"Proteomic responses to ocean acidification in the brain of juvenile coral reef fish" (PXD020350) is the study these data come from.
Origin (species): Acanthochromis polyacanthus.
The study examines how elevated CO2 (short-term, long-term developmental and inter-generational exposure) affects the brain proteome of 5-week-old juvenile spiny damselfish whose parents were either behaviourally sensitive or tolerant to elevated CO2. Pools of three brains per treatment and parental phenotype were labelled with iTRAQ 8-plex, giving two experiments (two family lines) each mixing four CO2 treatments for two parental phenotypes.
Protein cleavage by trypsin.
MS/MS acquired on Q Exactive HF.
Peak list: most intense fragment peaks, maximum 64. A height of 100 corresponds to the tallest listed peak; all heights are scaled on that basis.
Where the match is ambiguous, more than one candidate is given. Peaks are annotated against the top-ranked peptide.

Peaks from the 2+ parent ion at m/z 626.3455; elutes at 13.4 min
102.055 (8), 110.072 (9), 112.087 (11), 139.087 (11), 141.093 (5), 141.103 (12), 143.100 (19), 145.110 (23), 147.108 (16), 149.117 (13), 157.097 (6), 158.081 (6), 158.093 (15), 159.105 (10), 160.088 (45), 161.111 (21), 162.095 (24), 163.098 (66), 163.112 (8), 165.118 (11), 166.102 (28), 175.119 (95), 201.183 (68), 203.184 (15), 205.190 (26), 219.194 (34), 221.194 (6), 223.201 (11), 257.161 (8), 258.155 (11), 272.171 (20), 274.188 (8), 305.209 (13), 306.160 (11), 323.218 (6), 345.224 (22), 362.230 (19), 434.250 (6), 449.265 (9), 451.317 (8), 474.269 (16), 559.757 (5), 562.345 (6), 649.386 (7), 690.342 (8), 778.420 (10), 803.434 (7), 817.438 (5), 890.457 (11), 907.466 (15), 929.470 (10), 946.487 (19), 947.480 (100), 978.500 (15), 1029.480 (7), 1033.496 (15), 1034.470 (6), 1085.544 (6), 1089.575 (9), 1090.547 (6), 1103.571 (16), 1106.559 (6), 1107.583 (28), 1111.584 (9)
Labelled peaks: 102.055 immonium E | 112.087 immonium R-NH3 | 158.093 y_1-NH3 | 175.119 y_1 | 257.161 y_2-NH3 | 274.188 y_2 | 345.224 y_3 | 362.230 b_1 | 449.265 b_2 | 474.269 y_4 | 562.345 b_3 | 649.386 b_4 | 690.342 y_6 | 778.420 b_5 | 803.434 y_7 | 890.457 y_8 | 907.466 b_6 | 978.500 b_7
Interpretation: (+304.21)-GSLSEEAVR, 99%
Elemental formula: C45[13C]7H90N15[15N]O19
Monoisotopic mass: 1250.6773 Da
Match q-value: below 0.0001
Residues whose order the peaks leave open: none